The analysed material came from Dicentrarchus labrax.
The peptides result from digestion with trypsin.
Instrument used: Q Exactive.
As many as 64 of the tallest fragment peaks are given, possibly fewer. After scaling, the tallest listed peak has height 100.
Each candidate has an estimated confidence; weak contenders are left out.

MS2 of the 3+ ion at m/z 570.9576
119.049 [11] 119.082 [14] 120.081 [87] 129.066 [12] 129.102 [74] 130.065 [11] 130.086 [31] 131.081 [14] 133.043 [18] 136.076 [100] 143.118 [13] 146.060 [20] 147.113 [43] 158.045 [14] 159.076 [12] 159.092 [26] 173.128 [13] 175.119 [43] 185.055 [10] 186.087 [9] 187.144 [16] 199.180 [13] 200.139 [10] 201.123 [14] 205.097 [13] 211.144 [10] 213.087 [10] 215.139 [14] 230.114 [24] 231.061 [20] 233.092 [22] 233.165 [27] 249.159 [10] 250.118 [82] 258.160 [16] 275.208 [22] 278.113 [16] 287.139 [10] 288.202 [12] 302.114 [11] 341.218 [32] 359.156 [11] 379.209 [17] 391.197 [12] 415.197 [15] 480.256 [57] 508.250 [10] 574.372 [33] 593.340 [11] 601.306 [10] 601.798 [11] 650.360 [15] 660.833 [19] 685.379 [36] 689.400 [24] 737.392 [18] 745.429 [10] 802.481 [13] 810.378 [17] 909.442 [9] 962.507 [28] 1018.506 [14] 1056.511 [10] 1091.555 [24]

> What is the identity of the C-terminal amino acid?
K (lysine).

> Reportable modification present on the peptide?
Yes, this peptide carries carbamidomethylation on C7.

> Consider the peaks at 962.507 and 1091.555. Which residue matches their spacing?
The separation is 129.048, consistent with glutamate (E) at residue mass 129.043.

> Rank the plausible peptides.
NYLTQEC[Carbamidomethyl]IDWLKK 99%

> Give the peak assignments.
129.10 = y1-H2O; 130.09 = y1-NH3; 133.04 = imm C(cam); 136.08 = imm Y; 147.11 = y1; 159.09 = imm W; 250.12 = a2; 275.21 = y2; 278.11 = b2; 359.16 = internal TQE; 391.20 = b3; 415.20 = internal IDW; 574.37 = y4; 601.31 = y9-H2O 2+; 601.80 = y9-NH3 2+; 660.83 = y10 2+; 689.40 = y5; 802.48 = y6; 962.51 = y7; 1091.56 = y8

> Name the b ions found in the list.
b2 and b3.